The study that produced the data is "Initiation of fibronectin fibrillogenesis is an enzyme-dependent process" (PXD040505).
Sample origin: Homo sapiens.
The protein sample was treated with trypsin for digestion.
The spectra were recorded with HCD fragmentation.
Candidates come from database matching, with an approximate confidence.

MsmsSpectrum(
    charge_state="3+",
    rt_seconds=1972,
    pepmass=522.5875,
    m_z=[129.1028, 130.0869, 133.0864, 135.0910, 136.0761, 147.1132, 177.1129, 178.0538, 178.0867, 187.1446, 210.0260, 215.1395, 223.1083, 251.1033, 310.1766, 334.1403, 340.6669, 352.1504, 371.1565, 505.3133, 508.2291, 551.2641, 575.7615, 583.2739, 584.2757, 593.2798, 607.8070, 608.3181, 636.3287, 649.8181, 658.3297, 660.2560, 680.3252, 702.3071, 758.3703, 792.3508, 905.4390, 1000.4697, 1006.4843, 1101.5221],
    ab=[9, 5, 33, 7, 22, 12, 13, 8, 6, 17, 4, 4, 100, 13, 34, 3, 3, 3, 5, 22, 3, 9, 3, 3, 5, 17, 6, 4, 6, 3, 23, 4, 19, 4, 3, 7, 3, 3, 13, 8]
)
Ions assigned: none
Best candidate: no confident match
Observed mass: 1564.741 Da